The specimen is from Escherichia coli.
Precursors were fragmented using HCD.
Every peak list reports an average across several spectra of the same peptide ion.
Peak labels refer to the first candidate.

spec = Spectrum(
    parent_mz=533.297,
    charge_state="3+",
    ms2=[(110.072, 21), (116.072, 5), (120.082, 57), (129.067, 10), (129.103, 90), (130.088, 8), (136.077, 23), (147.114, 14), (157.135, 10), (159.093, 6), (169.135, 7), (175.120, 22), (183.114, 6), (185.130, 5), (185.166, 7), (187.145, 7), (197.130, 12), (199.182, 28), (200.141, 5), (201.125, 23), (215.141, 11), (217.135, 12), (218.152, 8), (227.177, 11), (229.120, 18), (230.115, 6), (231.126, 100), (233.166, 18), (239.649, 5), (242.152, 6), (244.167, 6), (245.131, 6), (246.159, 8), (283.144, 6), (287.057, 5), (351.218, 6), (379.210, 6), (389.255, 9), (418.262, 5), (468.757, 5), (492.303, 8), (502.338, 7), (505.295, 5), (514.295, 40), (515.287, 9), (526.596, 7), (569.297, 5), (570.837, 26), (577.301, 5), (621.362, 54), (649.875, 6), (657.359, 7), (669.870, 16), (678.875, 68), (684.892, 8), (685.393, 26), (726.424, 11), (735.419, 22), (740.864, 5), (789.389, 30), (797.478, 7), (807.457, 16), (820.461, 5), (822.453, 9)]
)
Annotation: [(175.12, "y1 +R"), (514.30, "y9++"), (570.84, "y10++ +L"), (621.36, "y11++ +T"), (678.88, "y12++ +D"), (735.42, "y13++ +L"), (129.07, "b2 +GA"), (242.15, "b3 +L"), (669.87, "y12-H2O++")]
Potential peptides:
  GALDTLGNRINGLQR [fairly high, 90%]
Formula: C66H116N24O22 | Calculated mass: 1596.8696 Da | Matched intensity: 26% | Backbone bonds with an ion: 6 of 14 | Source protein: High frequency lysogenization protein HflD (hflD, P25746) | Position in protein: 104-118 | Organism: Escherichia coli | Order not fixed by the main ion series: G1-A2, G7-Q14